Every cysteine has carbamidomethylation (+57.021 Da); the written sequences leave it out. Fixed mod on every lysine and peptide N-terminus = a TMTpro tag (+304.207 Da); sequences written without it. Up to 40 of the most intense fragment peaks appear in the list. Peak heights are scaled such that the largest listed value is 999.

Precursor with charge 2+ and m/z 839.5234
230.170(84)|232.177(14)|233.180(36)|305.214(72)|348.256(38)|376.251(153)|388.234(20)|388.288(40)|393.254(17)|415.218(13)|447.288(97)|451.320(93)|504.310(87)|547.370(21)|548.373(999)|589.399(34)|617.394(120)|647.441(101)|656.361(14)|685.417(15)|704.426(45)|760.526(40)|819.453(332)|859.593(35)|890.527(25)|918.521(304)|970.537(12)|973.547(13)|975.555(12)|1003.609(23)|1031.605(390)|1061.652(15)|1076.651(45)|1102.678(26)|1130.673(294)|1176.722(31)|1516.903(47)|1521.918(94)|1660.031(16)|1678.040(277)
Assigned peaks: 451.320 (y1); 548.373 (y2); 647.441 (y3); 760.526 (y4); 859.593 (y5); 1061.652 (y7); 376.251 (b1); 447.288 (b2); 504.310 (b3); 617.394 (b4); 704.426 (b5); 819.453 (b6); 918.521 (b7); 1031.605 (b8); 1130.673 (b9); 348.256 (a1); 589.399 (a4); 890.527 (a7); 1003.609 (a8); 1102.678 (a9); 1678.040 (precursor); 415.218 (LSDV internal); 305.214 (intact tag)
Interpretation: AAGLSDVLVPK
Chance of being right: 99%
Molecular formula: C64[13C]14H134N14[15N]4O21 | Precursor error: +0.0 ppm | Source protein: Smoothelin-like protein 2 (SMTNL2, A0A9F2PL82) | Position in protein: 98-108 | Protein's organism: Python bivittatus

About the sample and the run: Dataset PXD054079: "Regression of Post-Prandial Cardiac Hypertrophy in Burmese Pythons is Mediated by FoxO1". Taxon: Python bivittatus. Experimental condition: material: heart ventricle tissue; mixed: pooled feeding timepoints (TMT multiplex). The digest was prepared with trypsin. Note that the instrument was Q Exactive HF-X. The peak lists were processed by MaxQuant, which moves fragments of known charge to their 1+ m/z.